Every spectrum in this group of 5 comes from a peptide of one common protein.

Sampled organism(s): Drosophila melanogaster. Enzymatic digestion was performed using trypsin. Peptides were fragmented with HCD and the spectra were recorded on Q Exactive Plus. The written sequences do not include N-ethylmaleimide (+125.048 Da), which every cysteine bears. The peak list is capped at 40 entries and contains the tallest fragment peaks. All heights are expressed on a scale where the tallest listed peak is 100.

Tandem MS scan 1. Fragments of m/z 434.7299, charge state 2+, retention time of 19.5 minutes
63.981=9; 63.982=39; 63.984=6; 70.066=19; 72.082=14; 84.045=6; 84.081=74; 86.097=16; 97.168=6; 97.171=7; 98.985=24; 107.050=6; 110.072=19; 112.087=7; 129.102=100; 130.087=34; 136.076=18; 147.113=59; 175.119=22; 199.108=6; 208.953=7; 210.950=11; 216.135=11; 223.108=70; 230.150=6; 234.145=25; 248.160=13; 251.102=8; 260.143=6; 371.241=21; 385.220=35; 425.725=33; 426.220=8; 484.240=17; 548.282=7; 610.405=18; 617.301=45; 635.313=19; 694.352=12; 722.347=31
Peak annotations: 147.113 is y1; 234.145 is y2; 484.240 is y4; 385.220 is b3; 548.282 is b4; 635.313 is b5; 722.347 is b6; 129.102 is y1-H2O; 130.087 is y1-NH3; 216.135 is y2-H2O; 617.301 is b5-H2O; 694.352 is a6; 425.725 is parent-H2O^2; 426.220 is parent-NH3^2; 223.108 is internal YS-CO; 251.102 is internal YS; 84.081 is K-NH3 immonium; 86.097 is L/I immonium; 112.087 is R-NH3 immonium; 136.076 is Y immonium
Sequence: RLDYSSK
Estimated probability: 0.95

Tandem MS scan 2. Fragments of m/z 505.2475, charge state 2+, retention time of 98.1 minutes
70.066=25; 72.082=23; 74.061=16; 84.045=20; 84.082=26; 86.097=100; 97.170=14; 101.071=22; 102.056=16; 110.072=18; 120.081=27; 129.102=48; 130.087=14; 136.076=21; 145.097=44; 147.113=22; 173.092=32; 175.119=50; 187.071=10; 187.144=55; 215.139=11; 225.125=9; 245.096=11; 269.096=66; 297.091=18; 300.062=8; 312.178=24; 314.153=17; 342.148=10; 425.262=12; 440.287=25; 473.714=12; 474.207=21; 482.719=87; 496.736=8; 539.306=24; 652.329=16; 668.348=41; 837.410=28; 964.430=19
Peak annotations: 175.119 is y1; 312.178 is y2; 425.262 is y3; 539.306 is y4; 668.348 is y5; 342.148 is b2; 314.153 is a2; 496.736 is parent-NH3^2; 84.045 is E-H2O immonium; 86.097 is L/I immonium; 102.056 is E immonium; 110.072 is H immonium
Sequence: CIENLHR
Estimated probability: 0.99

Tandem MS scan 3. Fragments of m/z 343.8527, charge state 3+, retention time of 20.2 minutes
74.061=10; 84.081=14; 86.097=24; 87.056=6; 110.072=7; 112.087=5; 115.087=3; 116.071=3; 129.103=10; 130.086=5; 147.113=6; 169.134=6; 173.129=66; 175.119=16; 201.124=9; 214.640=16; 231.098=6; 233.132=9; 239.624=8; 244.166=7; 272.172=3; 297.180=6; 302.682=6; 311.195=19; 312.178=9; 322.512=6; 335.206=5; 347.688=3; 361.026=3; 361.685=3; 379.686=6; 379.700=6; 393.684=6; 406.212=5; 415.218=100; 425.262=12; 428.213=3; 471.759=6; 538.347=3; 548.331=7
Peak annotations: 175.119 is y1; 272.172 is y2; 214.640 is y3^2; 379.700 is y6^2; 415.218 is y7^2; 471.759 is y8^2; 201.124 is b2; 406.212 is y7-H2O^2; 173.129 is a2; 244.166 is a3; 86.097 is L/I immonium; 112.087 is R-NH3 immonium
Sequence: SLASQDRPR
Estimated probability: 0.99

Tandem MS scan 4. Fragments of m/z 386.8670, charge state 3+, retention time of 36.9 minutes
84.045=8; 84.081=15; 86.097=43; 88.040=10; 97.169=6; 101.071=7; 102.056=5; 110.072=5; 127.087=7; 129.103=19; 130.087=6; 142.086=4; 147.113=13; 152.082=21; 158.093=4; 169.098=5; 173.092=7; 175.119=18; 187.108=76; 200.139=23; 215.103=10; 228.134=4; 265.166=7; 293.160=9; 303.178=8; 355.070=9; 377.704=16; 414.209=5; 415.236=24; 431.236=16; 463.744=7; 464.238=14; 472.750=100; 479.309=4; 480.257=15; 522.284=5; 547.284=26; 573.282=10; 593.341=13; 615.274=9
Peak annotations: 175.119 is y1; 303.178 is y2; 431.236 is y3; 415.236 is y6^2; 472.750 is y7^2; 522.284 is y8^2; 215.103 is b2; 615.274 is b5; 158.093 is y1-NH3; 414.209 is y3-NH3; 463.744 is y7-H2O^2; 464.238 is y7-NH3^2; 88.040 is a1; 187.108 is a2; 84.045 is E-H2O immonium; 86.097 is L/I immonium; 101.071 is Q immonium; 102.056 is E immonium
Sequence: DVDREIQQR
Estimated probability: 0.99

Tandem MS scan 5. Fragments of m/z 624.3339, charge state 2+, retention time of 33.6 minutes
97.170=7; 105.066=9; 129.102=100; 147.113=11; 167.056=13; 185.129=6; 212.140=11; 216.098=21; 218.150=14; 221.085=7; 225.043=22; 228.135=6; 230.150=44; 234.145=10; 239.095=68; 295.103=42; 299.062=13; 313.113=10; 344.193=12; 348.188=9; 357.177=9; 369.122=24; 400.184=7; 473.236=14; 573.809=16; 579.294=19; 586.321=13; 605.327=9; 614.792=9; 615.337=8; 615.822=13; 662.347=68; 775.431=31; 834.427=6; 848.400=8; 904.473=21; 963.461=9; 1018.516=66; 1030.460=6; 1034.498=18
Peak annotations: 147.113 is y1; 234.145 is y2; 348.188 is y3; 605.327 is y6; 662.347 is y7; 775.431 is y8; 904.473 is y9; 1018.516 is y10; 573.809 is y11^2; 230.150 is b2; 344.193 is b3; 473.236 is b4; 586.321 is b5; 129.102 is y1-H2O; 212.140 is b2-H2O; 615.822 is parent-NH3^2; 228.135 is internal LN; 357.177 is internal NEI
Sequence: TKNEIGGSLNSK
Estimated probability: 0.99

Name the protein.
RE24907p (Saf-B, Q8IGV1).

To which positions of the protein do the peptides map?
CIENLHR (418-424), TKNEIGGSLNSK (437-448), SLASQDRPR (522-530), DVDREIQQR (551-559), RLDYSSK (740-746).

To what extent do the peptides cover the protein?
Coverage: 44 of 977 residues, 5%.